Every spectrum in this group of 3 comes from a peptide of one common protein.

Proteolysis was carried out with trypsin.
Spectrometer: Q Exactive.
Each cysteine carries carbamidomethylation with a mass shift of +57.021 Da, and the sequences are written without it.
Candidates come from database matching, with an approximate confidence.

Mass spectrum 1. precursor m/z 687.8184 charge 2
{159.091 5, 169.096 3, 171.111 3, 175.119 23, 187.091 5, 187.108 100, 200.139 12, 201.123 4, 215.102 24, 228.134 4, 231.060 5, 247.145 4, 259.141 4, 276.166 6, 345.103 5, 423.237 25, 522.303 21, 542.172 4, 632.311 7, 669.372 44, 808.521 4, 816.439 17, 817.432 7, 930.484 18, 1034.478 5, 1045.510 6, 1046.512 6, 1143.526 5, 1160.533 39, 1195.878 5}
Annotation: 175.119 [y1 +R], 276.166 [y2 +T], 423.237 [y3 +F], 522.303 [y4 +V], 669.372 [y5 +F], 816.439 [y6 +F], 930.484 [y7 +N], 1045.510 [y8 +D], 1160.533 [y9 +D], 215.102 [b2 +DV], 259.141 [y2-NH3], 542.172 [b5-NH3], 187.108 [a2], 231.060 [DD internal], 247.145 [FV internal], 345.103 [DDN internal], 1046.512 [y8 M+1]
Peptide: DVDDNFFVFTR, 0.99

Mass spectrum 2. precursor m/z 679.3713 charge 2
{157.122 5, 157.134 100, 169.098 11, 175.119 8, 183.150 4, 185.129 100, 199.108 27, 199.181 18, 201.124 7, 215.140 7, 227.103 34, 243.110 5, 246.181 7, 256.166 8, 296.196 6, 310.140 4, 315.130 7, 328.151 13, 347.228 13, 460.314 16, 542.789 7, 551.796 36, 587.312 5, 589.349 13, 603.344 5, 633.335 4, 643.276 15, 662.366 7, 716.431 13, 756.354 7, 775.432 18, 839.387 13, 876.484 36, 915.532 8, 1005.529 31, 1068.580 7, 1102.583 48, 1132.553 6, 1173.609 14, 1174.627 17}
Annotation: 246.181 [y2 +VK], 347.228 [y3 +T], 460.314 [y4 +L], 589.349 [y5 +E], 775.432 [y6 +W], 876.484 [y7 +T], 1005.529 [y8 +E], 1102.583 [y9 +P], 551.796 [y9^2], 1173.609 [y10 +A], 587.312 [y10^2], 185.129 [b2 +AI], 256.166 [b3 +A], 542.789 [y9-H2O^2], 157.134 [a2], 169.098 [AP internal], 199.108 [PE-CO internal], 201.124 [TV internal], 215.140 [LT internal], 227.103 [PE internal], 310.140 [PET-H2O internal], 328.151 [PET internal], 643.276 [PETWE internal], 756.354 [PETWEL internal]
Peptide: AIAPETWELTVK, 0.99

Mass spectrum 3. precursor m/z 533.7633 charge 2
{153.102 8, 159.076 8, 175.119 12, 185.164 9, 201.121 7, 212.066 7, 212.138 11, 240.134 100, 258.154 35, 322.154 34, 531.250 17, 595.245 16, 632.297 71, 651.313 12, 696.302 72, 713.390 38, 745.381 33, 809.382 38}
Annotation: 175.119 [y1 +R], 322.154 [y2 +M(ox)], 595.245 [y5 +SAD], 696.302 [y6 +T], 809.382 [y7 +I], 159.076 [b2 +GT], 745.381 [b8], 258.154 [y2-CH4SO], 531.250 [y5-CH4SO], 632.297 [y6-CH4SO], 240.134 [b3-H2O], 201.121 [TV internal]
Peptide: GTVITSADM(ox)R, 0.99

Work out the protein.
Plastid lipid-associated protein/fibrillin conserved domain-containing protein (THAPSDRAFT_1219, B8BQA8, Thalassiosira pseudonana).

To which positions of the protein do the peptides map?
GTVITSADMR (216-225), AIAPETWELTVK (226-237), DVDDNFFVFTR (292-302).

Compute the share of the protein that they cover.
Sequence coverage is 11% (33 of 303 residues).